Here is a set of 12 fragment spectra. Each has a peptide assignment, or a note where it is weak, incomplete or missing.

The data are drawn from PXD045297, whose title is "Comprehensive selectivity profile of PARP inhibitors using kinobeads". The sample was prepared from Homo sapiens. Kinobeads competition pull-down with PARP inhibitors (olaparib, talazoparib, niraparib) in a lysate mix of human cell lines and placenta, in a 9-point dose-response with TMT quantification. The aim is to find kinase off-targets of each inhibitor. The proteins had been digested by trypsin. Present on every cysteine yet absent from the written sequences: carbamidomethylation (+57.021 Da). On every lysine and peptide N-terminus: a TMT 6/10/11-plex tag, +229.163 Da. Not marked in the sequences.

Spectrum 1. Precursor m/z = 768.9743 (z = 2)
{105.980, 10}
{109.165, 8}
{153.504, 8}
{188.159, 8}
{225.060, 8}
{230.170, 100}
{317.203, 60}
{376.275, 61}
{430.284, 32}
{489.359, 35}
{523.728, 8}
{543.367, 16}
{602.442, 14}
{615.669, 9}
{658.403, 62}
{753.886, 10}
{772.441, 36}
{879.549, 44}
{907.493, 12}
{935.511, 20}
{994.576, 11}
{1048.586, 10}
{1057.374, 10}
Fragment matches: 230.17 is whole tag, 658.40 is b4, 376.28 is y1, 317.20 is b1, 879.55 is y5, 772.44 is b5, 489.36 is y2, 430.28 is b2, 935.51 is b6, 543.37 is b3, 602.44 is y3, 994.58 is y6, 1048.59 is b7
Matches:
- SLLDNYLIK: confident, 99%
Matched intensity: 85%
Specificity: one end was not made by the enzyme
Order not fixed by the main ion series: none

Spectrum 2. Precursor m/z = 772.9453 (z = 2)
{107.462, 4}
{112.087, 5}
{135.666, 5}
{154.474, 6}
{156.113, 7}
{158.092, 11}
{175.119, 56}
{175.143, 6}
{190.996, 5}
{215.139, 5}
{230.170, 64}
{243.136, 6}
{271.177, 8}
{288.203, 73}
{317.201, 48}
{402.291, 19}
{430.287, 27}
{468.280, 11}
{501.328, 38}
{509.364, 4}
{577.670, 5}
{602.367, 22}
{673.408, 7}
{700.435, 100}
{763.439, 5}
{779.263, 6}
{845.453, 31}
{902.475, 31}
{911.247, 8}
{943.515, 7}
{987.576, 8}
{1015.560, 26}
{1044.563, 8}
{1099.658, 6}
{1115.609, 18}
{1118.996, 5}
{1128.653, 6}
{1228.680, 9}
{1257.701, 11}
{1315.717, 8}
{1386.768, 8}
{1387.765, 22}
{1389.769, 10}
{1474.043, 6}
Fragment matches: 700.44 is y6, 288.20 is y2, 230.17 is whole tag, 175.12 is y1, 317.20 is b1, 501.33 is b3, 845.45 is b7, 902.48 is b8, 430.29 is b2, 1015.56 is b9, 602.37 is b4, 402.29 is a2, 1115.61 is y11, 1257.70 is b11, 158.09 is y1-NH3, 1228.68 is y12, 271.18 is y2-NH3, 1044.56 is y10, 673.41 is b5, 943.52 is y9, 1128.65 is b10, 243.14 is int. IE, 112.09 is immonium R-NH3, 215.14 is int. IE-CO
Matches:
- SLATAGDGLIELR: confident, 99%
Matched intensity: 81%
Specificity: one end was not made by the enzyme
Order not fixed by the main ion series: G6-D7

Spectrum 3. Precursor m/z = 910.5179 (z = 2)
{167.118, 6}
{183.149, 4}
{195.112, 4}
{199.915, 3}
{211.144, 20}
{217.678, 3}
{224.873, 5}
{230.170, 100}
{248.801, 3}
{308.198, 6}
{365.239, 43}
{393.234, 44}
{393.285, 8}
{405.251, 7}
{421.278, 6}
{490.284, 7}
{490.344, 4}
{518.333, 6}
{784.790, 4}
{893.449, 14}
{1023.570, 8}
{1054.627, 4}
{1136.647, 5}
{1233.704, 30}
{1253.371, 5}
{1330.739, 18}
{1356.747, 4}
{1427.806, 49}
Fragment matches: 230.17 is whole tag, 1427.81 is y14, 393.23 is b1, 365.24 is a1, 1233.70 is y12, 211.14 is int. PL, 1330.74 is y13, 893.45 is y9-NH3, 1023.57 is y10, 405.25 is int. PPPL, 490.28 is b2, 308.20 is int. PPL, 167.12 is int. PP-CO, 518.33 is int. PPPLI, 1136.65 is y11, 183.15 is int. PL-CO, 195.11 is int. PP
Matches:
- YPPPLIPPRGEVNAA: probable, 85%
Matched intensity: 88%
Specificity: one end was not made by the enzyme
Order not fixed by the main ion series: I6-A15

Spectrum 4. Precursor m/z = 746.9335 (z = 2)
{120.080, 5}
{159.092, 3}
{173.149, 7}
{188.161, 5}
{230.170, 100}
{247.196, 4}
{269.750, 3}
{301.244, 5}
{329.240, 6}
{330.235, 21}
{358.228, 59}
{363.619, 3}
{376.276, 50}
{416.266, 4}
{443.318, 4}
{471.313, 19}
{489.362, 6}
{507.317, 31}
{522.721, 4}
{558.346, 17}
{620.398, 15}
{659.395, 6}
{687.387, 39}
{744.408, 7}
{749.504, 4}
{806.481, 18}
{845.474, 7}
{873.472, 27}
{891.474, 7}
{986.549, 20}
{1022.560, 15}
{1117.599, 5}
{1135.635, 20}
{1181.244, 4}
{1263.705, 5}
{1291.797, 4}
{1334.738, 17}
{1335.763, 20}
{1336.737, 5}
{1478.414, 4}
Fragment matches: 230.17 is whole tag, 358.23 is b1, 376.28 is y1, 687.39 is b4, 507.32 is y2, 873.47 is b5, 330.24 is a1, 986.55 is b6, 1135.64 is y7, 471.31 is b2, 806.48 is y4, 558.35 is b3, 1022.56 is y6, 620.40 is y3, 845.47 is a5, 659.40 is a4, 1117.60 is b7, 443.32 is a2, 159.09 is immonium W
Matches:
- QLSEWLMK: confident, 99%
Matched intensity: 79%
Specificity: one end was not made by the enzyme
Order not fixed by the main ion series: none

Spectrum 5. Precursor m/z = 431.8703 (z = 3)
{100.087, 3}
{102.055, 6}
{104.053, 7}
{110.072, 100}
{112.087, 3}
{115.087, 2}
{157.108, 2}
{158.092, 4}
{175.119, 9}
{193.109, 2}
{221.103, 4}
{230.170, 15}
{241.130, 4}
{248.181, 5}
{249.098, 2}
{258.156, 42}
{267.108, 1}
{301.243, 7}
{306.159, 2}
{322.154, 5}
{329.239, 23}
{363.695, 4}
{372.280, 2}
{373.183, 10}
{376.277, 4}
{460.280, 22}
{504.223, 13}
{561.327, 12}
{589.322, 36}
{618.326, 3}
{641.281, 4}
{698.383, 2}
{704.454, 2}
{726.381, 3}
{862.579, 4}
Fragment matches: 110.07 is immonium H, 258.16 is y2-CH4SO, 589.32 is b3, 329.24 is b1, 460.28 is b2, 230.17 is whole tag, 504.22 is y4-CH4SO, 561.33 is a3, 373.18 is y3-CH4SO, 175.12 is y1, 104.05 is immonium M, 301.24 is a1, 102.06 is immonium E, 322.15 is y2, 641.28 is y5-CH4SO, 363.70 is b4²⁺, 158.09 is y1-NH3, 726.38 is b4, 112.09 is immonium R-NH3, 698.38 is a4, 249.10 is int. EH-H2O, 157.11 is y1-H2O, 267.11 is int. EH
Matches:
- VMEHMDM[Oxidation]R: likely, 70%
- VMEHM[Oxidation]DMR: unlikely, 30%
The doubt is over which residue is modified.

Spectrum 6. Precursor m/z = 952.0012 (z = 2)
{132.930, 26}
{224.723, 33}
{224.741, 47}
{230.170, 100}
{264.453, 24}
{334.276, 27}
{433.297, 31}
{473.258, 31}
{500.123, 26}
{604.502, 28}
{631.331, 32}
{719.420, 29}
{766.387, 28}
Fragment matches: 230.17 is whole tag, 631.33 is b5, 433.30 is y2, 473.26 is b3, 719.42 is y5
Matches:
- GADSAYYQVGQTGK: probable, 90%
Matched intensity: 48%
Order not fixed by the main ion series: G1-D3, S4-A5, Y6-V9, G10-T12, G13-K14

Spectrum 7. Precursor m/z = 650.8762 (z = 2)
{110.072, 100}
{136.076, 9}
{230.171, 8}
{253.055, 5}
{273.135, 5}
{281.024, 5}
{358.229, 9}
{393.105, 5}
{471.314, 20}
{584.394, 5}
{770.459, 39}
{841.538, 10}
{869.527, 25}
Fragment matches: 110.07 is immonium H, 770.46 is b5, 869.53 is b6, 471.31 is b2, 841.54 is a6, 136.08 is immonium Y, 358.23 is b1, 230.17 is whole tag, 584.39 is b3
Matches:
- QILEGVHYL: confident, 98%
Matched intensity: 92%
Specificity: one end was not made by the enzyme
Order not fixed by the main ion series: E4-G5, H7-L9

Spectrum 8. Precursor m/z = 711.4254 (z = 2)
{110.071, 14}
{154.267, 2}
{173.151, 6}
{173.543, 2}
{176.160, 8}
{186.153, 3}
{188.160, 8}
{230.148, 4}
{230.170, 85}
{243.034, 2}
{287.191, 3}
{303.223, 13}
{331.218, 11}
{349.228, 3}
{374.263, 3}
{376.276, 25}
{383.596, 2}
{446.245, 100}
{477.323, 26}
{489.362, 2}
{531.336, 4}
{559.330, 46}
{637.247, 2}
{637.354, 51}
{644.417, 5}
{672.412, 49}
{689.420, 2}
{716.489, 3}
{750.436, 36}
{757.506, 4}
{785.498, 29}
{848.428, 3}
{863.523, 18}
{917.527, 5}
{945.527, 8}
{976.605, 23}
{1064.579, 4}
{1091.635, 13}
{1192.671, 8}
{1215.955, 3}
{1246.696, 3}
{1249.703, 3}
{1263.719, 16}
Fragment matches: 446.25 is b2, 230.17 is whole tag, 637.35 is y3, 672.41 is b4, 559.33 is b3, 750.44 is y4, 785.50 is b5, 477.32 is y2, 376.28 is y1, 976.61 is y6, 863.52 is y5, 1091.64 is y7, 303.22 is a1, 331.22 is b1, 945.53 is b6, 917.53 is a6, 644.42 is a4, 757.51 is a5, 531.34 is a3
Matches:
- TDLLLCTK: confident, 99%
Matched intensity: 83%
Specificity: one end was not made by the enzyme
Order not fixed by the main ion series: none

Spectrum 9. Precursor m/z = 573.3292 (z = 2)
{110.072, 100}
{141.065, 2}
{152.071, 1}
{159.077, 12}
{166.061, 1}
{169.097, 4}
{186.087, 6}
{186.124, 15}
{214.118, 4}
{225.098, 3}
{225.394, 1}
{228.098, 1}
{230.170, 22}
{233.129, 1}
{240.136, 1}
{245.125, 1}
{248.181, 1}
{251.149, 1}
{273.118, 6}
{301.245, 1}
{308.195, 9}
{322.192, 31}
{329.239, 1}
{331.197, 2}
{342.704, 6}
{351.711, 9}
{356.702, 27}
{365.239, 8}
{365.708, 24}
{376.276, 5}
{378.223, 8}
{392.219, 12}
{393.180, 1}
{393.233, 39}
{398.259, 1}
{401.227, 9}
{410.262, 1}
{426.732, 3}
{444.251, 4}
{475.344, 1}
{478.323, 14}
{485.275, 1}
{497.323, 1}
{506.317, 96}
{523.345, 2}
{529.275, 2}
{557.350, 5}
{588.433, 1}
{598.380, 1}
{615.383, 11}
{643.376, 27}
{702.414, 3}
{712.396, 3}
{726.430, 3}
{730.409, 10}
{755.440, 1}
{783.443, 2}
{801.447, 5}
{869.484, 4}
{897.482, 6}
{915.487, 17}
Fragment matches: 110.07 is immonium H, 506.32 is b2, 393.23 is b1, 643.38 is b3, 356.70 is b4-H2O²⁺, 365.71 is b4²⁺, 230.17 is whole tag, 915.49 is b6, 186.12 is int. NV-CO, 478.32 is a2, 392.22 is b5-H2O²⁺, 159.08 is int. SA, 615.38 is a3, 730.41 is b4, 401.23 is b5²⁺, 365.24 is a1, 273.12 is int. SAN, 186.09 is int. AN, 897.48 is b6-H2O, 801.45 is b5, 214.12 is int. NV, 225.10 is int. HS, 712.40 is b4-H2O, 702.41 is a4, 141.07 is int. SA-H2O, 485.28 is y5-H2O, 251.15 is int. IH
Matches:
- YIHSANVL: probable, 95%
Matched intensity: 80%
Specificity: one end was not made by the enzyme
Order not fixed by the main ion series: V7-L8

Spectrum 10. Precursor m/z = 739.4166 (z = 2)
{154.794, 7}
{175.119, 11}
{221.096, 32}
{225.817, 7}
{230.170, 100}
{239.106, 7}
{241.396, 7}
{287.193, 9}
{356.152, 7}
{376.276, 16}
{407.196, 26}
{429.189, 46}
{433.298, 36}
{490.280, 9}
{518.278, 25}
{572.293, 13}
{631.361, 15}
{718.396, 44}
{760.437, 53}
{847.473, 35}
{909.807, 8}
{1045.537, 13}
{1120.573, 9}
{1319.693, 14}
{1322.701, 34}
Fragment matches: 230.17 is whole tag, 760.44 is y5, 718.40 is b6, 433.30 is y2, 847.47 is y6, 518.28 is b4, 376.28 is y1, 631.36 is b5, 1045.54 is b9, 287.19 is b1, 490.28 is a4
Matches:
- GGSSLSPTEGK: confident, 99%
Matched intensity: 61%
Specificity: one end was not made by the enzyme
Order not fixed by the main ion series: G2-S4, P7-E9

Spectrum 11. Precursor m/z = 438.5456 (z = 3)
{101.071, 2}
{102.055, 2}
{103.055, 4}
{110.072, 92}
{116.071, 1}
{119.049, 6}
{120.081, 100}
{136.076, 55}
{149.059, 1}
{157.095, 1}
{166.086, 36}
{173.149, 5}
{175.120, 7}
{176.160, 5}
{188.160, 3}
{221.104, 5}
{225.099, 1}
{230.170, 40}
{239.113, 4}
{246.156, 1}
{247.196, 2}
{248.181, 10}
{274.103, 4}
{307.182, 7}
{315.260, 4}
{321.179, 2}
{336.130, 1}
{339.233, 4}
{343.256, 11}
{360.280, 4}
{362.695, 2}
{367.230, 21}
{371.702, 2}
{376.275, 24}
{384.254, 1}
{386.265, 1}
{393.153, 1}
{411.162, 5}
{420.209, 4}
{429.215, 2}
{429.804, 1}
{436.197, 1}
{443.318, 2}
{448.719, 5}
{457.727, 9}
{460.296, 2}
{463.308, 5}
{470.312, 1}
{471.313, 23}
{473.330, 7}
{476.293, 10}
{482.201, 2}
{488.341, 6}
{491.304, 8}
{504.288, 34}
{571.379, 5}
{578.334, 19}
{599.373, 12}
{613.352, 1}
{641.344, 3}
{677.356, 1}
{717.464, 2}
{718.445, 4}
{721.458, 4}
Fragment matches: 120.08 is immonium F, 110.07 is immonium H, 136.08 is immonium Y, 230.17 is whole tag, 166.09 is y1, 504.29 is b2, 367.23 is b1, 476.29 is a2, 457.73 is b6²⁺, 221.10 is int. HT-H2O, 411.16 is int. HTDG, 448.72 is b6-H2O²⁺, 239.11 is int. HT, 339.23 is a1, 420.21 is b5-H2O²⁺, 274.10 is int. TDG, 641.34 is b3, 371.70 is b4²⁺, 429.22 is b5²⁺, 321.18 is b3²⁺, 362.70 is b4-H2O²⁺, 613.35 is a3, 225.10 is y6³⁺
Matches:
- HHHTDGAYF: confident, 99%
Matched intensity: 68%
Specificity: one end was not made by the enzyme
Order not fixed by the main ion series: A7-Y8

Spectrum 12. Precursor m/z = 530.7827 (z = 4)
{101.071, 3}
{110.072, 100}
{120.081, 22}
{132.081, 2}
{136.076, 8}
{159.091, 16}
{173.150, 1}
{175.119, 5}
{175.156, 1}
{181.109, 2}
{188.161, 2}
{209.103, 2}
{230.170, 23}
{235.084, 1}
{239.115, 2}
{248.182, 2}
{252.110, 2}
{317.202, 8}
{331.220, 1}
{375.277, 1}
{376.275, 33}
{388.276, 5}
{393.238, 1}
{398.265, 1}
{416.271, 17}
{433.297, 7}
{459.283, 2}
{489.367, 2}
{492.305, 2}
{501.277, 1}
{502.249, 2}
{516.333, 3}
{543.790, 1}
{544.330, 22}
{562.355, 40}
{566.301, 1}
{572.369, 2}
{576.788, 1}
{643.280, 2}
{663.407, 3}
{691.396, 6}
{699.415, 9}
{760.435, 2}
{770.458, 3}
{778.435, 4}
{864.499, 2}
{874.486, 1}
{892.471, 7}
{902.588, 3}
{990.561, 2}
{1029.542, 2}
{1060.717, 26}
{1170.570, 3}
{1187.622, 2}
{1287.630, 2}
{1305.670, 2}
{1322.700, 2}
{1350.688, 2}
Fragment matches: 110.07 is immonium H, 562.36 is y2, 376.28 is y1, 230.17 is whole tag, 544.33 is b3, 120.08 is immonium F, 416.27 is b2, 159.09 is immonium W, 699.42 is y3, 317.20 is b1, 136.08 is immonium Y, 892.47 is b6, 691.40 is b4, 388.28 is a2, 778.44 is b5, 516.33 is a3, 101.07 is immonium Q, 1170.57 is b9-NH3, 770.46 is y4, 663.41 is a4, 209.10 is int. AH, 252.11 is int. NH, 181.11 is int. AH-CO, 1187.62 is b9, 239.12 is int. HT, 1029.54 is b7, 1350.69 is b10, 398.27 is b2-H2O
Matches:
- SVQFSNHTGYAHWK: confident, 99%
Matched intensity: 81%
Specificity: one end was not made by the enzyme
Order not fixed by the main ion series: T8-G9